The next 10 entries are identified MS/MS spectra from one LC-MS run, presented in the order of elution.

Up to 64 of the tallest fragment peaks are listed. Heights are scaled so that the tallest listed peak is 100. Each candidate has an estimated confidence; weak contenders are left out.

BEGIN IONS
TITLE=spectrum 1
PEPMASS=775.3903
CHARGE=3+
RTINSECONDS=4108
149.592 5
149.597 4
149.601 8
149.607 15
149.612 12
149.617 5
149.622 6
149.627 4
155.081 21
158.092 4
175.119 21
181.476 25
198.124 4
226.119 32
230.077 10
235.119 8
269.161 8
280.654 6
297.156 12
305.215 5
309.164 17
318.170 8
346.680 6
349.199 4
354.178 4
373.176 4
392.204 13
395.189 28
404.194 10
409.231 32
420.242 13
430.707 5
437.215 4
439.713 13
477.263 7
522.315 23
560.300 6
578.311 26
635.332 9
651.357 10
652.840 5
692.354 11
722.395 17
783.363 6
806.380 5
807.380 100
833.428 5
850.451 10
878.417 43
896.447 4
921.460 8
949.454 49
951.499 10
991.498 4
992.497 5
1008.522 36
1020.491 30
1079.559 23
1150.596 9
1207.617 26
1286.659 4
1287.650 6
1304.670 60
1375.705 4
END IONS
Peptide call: [+304.2071]-DGTGGDAAAPGAAGTQAELPHR
How sure: 99%
Modifications: a TMTpro tag on the N-terminus | Precursor mass error: +0.6 ppm | Species: Mus musculus | Observed mass: 2323.149 Da | Cleavage: one end was not made by the enzyme
Interpreted peaks: 175.12 y(1); 409.23 y(3); 522.32 y(4); 651.36 y(5); 722.40 y(6); 850.45 y(7); 951.50 y(8); 1008.52 y(9); 1079.56 y(10); 1150.60 y(11); 1207.62 y(12); 1304.67 y(13); 652.84 y(13)^2; 1375.71 y(14); 420.24 b(1); 477.26 b(2); 578.31 b(3); 635.33 b(4); 692.35 b(5); 807.38 b(6); 878.42 b(7); 949.45 b(8); 1020.49 b(9); 158.09 y(1)-NH3; 392.20 y(3)-NH3; 833.43 y(7)-NH3; 991.50 y(9)-NH3; 1286.66 y(13)-H2O; 1287.65 y(13)-NH3; 560.30 b(3)-H2O; 921.46 a(8); 992.50 a(9); 155.08 int PG; 226.12 int APG; 230.08 int GGD; 235.12 int PH; 297.16 int AAPG; 354.18 int PGAAG; 305.22 tag ion

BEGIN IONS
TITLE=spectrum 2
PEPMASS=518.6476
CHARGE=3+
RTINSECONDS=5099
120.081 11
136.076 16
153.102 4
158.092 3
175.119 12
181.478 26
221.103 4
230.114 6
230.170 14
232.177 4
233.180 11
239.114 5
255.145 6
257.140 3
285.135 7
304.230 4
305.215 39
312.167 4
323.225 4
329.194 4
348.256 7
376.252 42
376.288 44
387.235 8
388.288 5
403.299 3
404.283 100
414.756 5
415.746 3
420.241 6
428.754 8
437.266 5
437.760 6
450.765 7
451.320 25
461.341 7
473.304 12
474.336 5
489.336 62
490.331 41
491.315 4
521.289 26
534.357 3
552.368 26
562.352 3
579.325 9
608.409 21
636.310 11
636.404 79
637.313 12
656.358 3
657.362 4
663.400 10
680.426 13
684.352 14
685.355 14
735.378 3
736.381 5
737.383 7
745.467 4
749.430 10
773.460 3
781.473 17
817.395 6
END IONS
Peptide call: [+304.2071]-ALFHTQTK[+304.2071]
How sure: 99%
Modifications: a TMTpro tag on the N-terminus and a TMTpro tag on K8 | Precursor mass error: -0.8 ppm | Species: Mus musculus | Observed mass: 1552.921 Da | Cleavage: one end was not made by the enzyme
Interpreted peaks: 451.32 y(1); 552.37 y(2); 680.43 y(3); 781.47 y(4); 376.25 b(1); 489.34 b(2); 636.40 b(3); 773.46 b(4); 387.24 b(4)^2; 437.76 b(5)^2; 534.36 y(2)-H2O; 663.40 y(3)-NH3; 450.77 y(5)-H2O^2; 428.75 b(5)-H2O^2; 348.26 a(1); 461.34 a(2); 608.41 a(3); 745.47 a(4); 120.08 imm(F); 305.22 tag ion

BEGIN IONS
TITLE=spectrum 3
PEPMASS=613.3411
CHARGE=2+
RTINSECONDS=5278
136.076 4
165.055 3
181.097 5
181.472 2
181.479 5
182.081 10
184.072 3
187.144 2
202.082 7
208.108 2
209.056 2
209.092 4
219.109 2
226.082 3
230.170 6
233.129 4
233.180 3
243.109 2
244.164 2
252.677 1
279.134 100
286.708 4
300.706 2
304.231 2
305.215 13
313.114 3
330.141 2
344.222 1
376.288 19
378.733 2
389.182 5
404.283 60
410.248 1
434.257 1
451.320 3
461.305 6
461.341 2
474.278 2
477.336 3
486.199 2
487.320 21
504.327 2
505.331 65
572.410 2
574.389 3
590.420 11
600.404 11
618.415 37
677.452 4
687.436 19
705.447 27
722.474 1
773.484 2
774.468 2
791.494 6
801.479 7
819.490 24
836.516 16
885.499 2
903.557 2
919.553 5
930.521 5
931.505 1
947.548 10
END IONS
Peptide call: [+304.2071]-VTLSNQPY
How sure: 99%
Modifications: a TMTpro tag on the N-terminus | Precursor mass error: +0.1 ppm | Species: Mus musculus | Observed mass: 1224.668 Da | Cleavage: one end was not made by the enzyme
Interpreted peaks: 182.08 y(1); 279.13 y(2); 404.28 b(1); 505.33 b(2); 618.42 b(3); 705.45 b(4); 819.49 b(5); 947.55 b(6); 389.18 y(3)-H2O; 487.32 b(2)-H2O; 600.40 b(3)-H2O; 687.44 b(4)-H2O; 801.48 b(5)-H2O; 930.52 b(6)-NH3; 376.29 a(1); 477.34 a(2); 590.42 a(3); 677.45 a(4); 791.49 a(5); 919.55 a(6); 184.07 int SN-H2O; 202.08 int SN; 243.11 int NQ; 330.14 int SNQ; 136.08 imm(Y); 305.22 tag ion

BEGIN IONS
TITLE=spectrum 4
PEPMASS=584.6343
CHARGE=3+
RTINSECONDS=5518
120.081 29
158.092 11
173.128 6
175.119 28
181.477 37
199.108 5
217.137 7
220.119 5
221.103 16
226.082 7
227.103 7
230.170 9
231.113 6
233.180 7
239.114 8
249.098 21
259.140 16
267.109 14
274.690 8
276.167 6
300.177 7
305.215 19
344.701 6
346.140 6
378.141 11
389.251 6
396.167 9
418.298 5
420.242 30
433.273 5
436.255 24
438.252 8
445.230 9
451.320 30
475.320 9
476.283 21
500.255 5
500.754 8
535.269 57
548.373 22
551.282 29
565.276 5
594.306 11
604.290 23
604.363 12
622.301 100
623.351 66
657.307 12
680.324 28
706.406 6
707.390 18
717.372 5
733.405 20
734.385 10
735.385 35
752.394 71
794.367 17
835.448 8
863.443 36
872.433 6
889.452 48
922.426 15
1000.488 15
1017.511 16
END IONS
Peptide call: [+304.2071]-DN[+0.9840]SIQHEFSLTR
How sure: 99%
Modifications: a TMTpro tag on the N-terminus and deamidation on N2 | Precursor mass error: +0.0 ppm | Species: Mus musculus | Observed mass: 1750.881 Da
Interpreted peaks: 175.12 y(1); 276.17 y(2); 389.25 y(3); 476.28 y(4); 623.35 y(5); 752.39 y(6); 889.45 y(7); 445.23 y(7)^2; 1017.51 y(8); 420.24 b(1); 535.27 b(2); 622.30 b(3); 735.39 b(4); 863.44 b(5); 500.75 b(6)^2; 565.28 b(7)^2; 158.09 y(1)-NH3; 259.14 y(2)-NH3; 734.39 y(6)-H2O; 872.43 y(7)-NH3; 500.26 y(8)-H2O^2; 604.29 b(3)-H2O; 717.37 b(4)-H2O; 594.31 a(3); 707.39 a(4); 835.45 a(5); 239.11 int HE-CO; 249.10 int HE-H2O; 267.11 int HE; 120.08 imm(F); 305.22 tag ion

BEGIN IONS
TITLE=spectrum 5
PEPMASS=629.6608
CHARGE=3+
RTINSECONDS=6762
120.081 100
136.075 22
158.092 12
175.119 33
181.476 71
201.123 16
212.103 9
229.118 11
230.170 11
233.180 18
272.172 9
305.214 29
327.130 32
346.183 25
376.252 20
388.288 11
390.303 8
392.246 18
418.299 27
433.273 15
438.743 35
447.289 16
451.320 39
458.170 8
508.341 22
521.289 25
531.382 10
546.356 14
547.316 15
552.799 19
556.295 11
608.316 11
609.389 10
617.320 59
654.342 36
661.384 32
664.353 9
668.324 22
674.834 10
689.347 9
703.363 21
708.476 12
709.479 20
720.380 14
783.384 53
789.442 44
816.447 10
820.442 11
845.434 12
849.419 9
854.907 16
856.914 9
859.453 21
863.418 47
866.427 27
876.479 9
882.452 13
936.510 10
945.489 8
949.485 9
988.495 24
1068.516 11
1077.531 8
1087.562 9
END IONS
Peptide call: [+304.2071]-SFDEVEGVFGR[+14.0157]GGGR
How sure: 85%
Modifications: a TMTpro tag on the N-terminus and methylation on R11 | Precursor mass error: -0.1 ppm | Observed mass: 1885.961 Da
Interpreted peaks: 175.12 y(1); 346.18 y(4); 876.48 y(9); 438.74 y(9)^2; 552.80 y(11)^2; 617.32 y(12)^2; 674.83 y(13)^2; 392.25 b(1); 654.34 b(3); 783.38 b(4); 882.45 b(5); 1068.52 b(7); 158.09 y(1)-NH3; 556.30 y(6)-NH3; 703.36 y(7)-NH3; 859.45 y(9)-NH3; 988.50 y(10)-NH3; 1087.56 y(11)-NH3; 608.32 y(12)-H2O^2; 201.12 int EV-CO; 229.12 int EV; 120.08 imm(F); 305.21 tag ion

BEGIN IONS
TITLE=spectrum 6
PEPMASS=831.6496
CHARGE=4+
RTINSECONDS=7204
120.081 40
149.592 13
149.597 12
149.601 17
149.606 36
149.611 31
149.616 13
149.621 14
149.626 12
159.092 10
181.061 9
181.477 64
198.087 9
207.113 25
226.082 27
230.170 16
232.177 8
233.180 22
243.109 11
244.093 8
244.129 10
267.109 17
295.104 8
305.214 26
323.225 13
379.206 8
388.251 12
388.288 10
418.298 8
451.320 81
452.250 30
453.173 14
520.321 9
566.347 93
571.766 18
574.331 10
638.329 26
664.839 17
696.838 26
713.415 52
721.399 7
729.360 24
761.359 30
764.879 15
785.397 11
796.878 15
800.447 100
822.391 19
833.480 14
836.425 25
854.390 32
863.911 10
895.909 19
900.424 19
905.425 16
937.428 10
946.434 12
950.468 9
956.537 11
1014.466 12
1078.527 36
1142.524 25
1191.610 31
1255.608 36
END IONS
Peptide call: [+304.2071]-M[+15.9949]WFDNQIHEADTTENQSGVSFDK[+304.2071]
How sure: 98%
Modifications: a TMTpro tag on the N-terminus, oxidation on M1 and a TMTpro tag on K23 | Precursor mass error: -0.1 ppm | Observed mass: 3322.569 Da | Cleavage: one end was not made by the enzyme
Interpreted peaks: 451.32 y(1); 566.35 y(2); 713.42 y(3); 800.45 y(4); 956.54 y(6); 452.25 b(1); 638.33 b(2); 785.40 b(3); 900.42 b(4); 1014.47 b(5); 1142.52 b(6); 1255.61 b(7); 696.84 b(8)^2; 761.36 b(9)^2; 796.88 b(10)^2; 854.39 b(11)^2; 574.33 b(2)-CH4SO; 721.40 b(3)-CH4SO; 836.43 b(4)-CH4SO; 950.47 b(5)-CH4SO; 1078.53 b(6)-CH4SO; 1191.61 b(7)-CH4SO; 895.91 b(12)-H2O^2; 946.43 b(13)-H2O^2; 226.08 int EN-H2O; 243.11 int NQ; 244.09 int EN; 244.13 int SGV; 267.11 int HE; 379.21 int QIH; 453.17 int HEAD; 120.08 imm(F); 159.09 imm(W); 305.21 tag ion

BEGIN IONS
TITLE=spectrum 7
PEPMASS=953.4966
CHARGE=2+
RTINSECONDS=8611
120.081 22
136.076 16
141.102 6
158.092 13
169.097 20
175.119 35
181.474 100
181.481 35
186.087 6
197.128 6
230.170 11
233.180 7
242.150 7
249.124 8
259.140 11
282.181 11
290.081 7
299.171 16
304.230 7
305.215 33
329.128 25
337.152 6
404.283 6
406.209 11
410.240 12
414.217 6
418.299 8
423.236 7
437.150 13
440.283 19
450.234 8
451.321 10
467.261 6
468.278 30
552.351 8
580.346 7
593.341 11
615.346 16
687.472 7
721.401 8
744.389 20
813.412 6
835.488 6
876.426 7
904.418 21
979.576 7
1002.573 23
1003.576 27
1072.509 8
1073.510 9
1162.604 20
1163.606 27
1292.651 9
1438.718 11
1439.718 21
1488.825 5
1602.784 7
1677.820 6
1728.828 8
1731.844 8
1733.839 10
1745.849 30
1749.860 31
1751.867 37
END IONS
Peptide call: [+304.2071]-YFEC[+57.0215]PALQGIFTR
How sure: 99%
Modifications: a TMTpro tag on the N-terminus and carbamidomethylation on C4 | Precursor mass error: +0.4 ppm | Observed mass: 1904.979 Da
Interpreted peaks: 175.12 y(1); 423.24 y(3); 593.34 y(5); 721.40 y(6); 1002.57 y(9); 1162.60 y(10); 1438.72 y(12); 468.28 b(1); 615.35 b(2); 744.39 b(3); 904.42 b(4); 1072.51 b(6); 158.09 y(1)-NH3; 259.14 y(2)-NH3; 406.21 y(3)-NH3; 440.28 a(1); 876.43 a(4); 282.18 int PAL; 299.17 int LQG; 329.13 int C[+57.0215]PA; 410.24 int PALQ; 437.15 int FEC[+57.0215]; 467.26 int PALQG; 580.35 int PALQGI; 120.08 imm(F); 136.08 imm(Y); 305.22 tag ion; 1003.58 y(9) 13C; 1073.51 b(6) 13C; 1163.61 y(10) 13C

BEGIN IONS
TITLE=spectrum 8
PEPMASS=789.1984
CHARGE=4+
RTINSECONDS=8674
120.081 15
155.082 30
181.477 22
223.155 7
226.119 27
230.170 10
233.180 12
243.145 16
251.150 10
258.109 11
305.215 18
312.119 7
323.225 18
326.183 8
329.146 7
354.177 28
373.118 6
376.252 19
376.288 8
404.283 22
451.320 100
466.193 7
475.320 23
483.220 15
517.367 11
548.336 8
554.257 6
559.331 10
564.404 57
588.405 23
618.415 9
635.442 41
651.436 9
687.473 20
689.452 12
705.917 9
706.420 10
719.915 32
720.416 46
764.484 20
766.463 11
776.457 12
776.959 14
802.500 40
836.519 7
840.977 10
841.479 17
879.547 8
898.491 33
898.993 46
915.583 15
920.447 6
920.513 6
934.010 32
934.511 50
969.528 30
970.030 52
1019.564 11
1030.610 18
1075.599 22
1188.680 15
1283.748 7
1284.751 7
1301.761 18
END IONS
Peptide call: [+304.2071]-AVLVDLN[+0.9840]GTLHIEDAAVPGAQEALK[+304.2071]
How sure: 99%
Modifications: a TMTpro tag on the N-terminus, deamidation on N7 and a TMTpro tag on K25 | Precursor mass error: +2.1 ppm | Species: Mus musculus | Observed mass: 3152.764 Da
Interpreted peaks: 451.32 y(1); 564.40 y(2); 635.44 y(3); 764.48 y(4); 559.33 y(8)^2; 376.25 b(1); 475.32 b(2); 588.41 b(3); 687.47 b(4); 802.50 b(5); 915.58 b(6); 1030.61 b(7); 1188.68 b(9); 1301.76 b(10); 719.92 b(11)^2; 776.46 b(12)^2; 840.98 b(13)^2; 898.49 b(14)^2; 934.01 b(15)^2; 969.53 b(16)^2; 618.42 y(3)-NH3; 1283.75 b(10)-H2O; 155.08 int PG; 223.16 int LH-CO; 226.12 int PGA; 251.15 int LH; 258.11 int QE; 329.15 int AQE; 354.18 int PGAQ; 483.22 int PGAQE; 554.26 int PGAQEA; 305.22 tag ion; 720.42 b(11)^2 13C; 776.96 b(12)^2 13C; 841.48 b(13)^2 13C; 898.99 b(14)^2 13C; 934.51 b(15)^2 13C; 970.03 b(16)^2 13C; 1284.75 b(10)-H2O 13C

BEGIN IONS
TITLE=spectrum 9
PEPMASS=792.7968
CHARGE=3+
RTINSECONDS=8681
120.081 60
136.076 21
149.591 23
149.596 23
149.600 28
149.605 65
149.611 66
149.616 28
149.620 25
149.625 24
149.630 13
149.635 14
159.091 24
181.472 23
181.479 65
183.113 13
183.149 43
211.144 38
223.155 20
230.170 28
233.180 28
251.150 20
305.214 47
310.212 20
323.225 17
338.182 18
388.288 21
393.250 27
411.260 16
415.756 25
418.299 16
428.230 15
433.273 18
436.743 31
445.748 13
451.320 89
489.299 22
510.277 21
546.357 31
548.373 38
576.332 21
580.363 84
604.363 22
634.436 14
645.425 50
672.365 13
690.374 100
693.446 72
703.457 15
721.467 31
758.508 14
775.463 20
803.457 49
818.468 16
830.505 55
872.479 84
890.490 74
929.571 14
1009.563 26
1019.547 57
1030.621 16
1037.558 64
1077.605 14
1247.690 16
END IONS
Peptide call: [+304.2071]-PSSNISFPLVTVHLEK[+304.2071]
How sure: 99%
Modifications: a TMTpro tag on the N-terminus and a TMTpro tag on K16 | Precursor mass error: -1.0 ppm | Species: Mus musculus | Observed mass: 2375.369 Da
Interpreted peaks: 451.32 y(1); 580.36 y(2); 693.45 y(3); 830.51 y(4); 415.76 y(4)^2; 929.57 y(5); 1030.62 y(6); 489.30 b(2); 576.33 b(3); 690.37 b(4); 803.46 b(5); 890.49 b(6); 1037.56 b(7); 1247.69 b(9); 672.37 b(4)-H2O; 872.48 b(6)-H2O; 1019.55 b(7)-H2O; 775.46 a(5); 1009.56 a(7); 183.15 int PL-CO; 211.14 int PL; 223.16 int HL-CO; 251.15 int HL; 310.21 int PLV; 338.18 int TVH; 411.26 int PLVT; 120.08 imm(F); 305.21 tag ion

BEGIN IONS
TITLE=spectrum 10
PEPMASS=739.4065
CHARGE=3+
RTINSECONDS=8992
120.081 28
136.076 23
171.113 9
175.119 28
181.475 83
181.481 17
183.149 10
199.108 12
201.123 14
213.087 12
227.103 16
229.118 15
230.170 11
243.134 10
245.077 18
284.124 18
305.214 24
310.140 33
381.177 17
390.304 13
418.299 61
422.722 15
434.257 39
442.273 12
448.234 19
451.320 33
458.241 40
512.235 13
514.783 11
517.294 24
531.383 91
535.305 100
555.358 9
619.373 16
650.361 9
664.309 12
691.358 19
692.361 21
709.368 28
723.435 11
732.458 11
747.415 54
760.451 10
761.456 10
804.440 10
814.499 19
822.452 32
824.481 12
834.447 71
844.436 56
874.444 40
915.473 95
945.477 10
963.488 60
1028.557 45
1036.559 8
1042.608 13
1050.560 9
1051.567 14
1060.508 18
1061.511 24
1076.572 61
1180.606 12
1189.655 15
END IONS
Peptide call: [+304.2071]-LIPEGIDIGEPLTDC[+57.0215]LR with an M+1 precursor
How sure: 99%
Modifications: a TMTpro tag on the N-terminus and carbamidomethylation on C15 | Observed mass: 2215.198 Da (M+1 peak)
Interpreted peaks: 175.12 y(1); 448.23 y(3); 664.31 y(5); 874.44 y(7); 1060.51 y(9); 418.30 b(1); 531.38 b(2); 814.50 b(5); 1042.61 b(7); 390.30 a(1); 305.21 tag ion; 1061.51 y(9) 13C

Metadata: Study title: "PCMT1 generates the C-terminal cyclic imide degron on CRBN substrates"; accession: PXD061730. Organisms in this study: Homo sapiens and Mus musculus. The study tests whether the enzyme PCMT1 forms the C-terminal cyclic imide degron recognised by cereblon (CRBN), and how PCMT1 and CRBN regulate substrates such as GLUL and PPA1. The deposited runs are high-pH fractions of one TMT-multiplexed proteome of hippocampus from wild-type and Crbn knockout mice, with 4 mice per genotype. Digestion protease: trypsin. Precursors were fragmented using HCD; instrument: Orbitrap Eclipse.